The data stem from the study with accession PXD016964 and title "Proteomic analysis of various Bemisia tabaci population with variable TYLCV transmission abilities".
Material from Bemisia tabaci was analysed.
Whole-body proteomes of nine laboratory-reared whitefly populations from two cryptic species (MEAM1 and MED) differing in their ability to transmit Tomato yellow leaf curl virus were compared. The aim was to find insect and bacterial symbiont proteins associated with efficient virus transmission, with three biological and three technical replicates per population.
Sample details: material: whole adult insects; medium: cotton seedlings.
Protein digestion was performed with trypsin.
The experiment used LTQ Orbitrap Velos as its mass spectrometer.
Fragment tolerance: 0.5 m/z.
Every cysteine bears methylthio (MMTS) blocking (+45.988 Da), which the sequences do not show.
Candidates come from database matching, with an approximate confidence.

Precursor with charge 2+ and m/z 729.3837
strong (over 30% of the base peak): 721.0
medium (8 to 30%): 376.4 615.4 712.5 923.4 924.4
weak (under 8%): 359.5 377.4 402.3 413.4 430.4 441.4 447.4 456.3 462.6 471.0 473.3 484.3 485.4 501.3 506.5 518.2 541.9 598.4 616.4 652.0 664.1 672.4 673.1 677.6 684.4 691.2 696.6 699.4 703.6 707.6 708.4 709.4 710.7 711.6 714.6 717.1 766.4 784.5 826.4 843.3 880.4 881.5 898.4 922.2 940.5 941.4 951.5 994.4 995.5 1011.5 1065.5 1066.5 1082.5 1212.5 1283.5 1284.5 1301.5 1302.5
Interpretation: NNFAAPVEIGNRR
Reliability: near certain, 99%
PTMs: none | Theoretical neutral mass: 1456.7535 Da | Error: -0.5 ppm | Intensity explained: 27% | Order taken from the database: N1-F3, P6-V7, E8-R13
Peak identities: b3 (376.4), b3+i (377.4), b4-NH3 (430.4), b4 (447.4), y8²⁺ (471.0), b5-NH3 (501.3), y9²⁺ (506.5), b5 (518.2), y10²⁺ (541.9), y5 or b6 (615.4), b7 (714.6), y8-NH3 (923.4), y8-NH3+i (924.4)